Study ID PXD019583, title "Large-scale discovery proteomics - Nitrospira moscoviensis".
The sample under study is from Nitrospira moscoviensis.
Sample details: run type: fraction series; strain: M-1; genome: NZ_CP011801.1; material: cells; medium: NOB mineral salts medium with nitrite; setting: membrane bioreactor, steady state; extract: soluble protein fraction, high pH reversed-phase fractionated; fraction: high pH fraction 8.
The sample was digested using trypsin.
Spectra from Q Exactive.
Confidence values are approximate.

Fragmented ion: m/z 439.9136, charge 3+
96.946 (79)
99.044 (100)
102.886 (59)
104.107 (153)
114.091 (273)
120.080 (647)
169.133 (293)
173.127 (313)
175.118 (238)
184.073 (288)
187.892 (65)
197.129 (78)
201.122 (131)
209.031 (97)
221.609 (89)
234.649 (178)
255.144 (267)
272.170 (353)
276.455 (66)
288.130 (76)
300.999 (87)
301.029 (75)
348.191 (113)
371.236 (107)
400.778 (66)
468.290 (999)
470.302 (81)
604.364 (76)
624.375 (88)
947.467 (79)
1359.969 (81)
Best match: SLFAQFGVPVPR
How sure: firm
Other contenders: none close
Modified residues: none | Elemental formula: C63H96N16O15 | Monoisotopic mass: 1316.7241 Da | Error: -3.9 ppm | Matched intensity: 67% | Bonds covered: 7 of 11 | Neutral mass: 1316.719 Da | Residues the ladder does not order: S1-L2, A4-F6, G7-V8
Peaks accounted for:
120.080  Imm-F
169.133  int VP-CO
173.127  a2
175.118  y1
197.129  int VP
201.122  b2
234.649  y4^2
255.144  y2-NH3
272.170  y2
348.191  b3
371.236  y3
468.290  y4
624.375  y6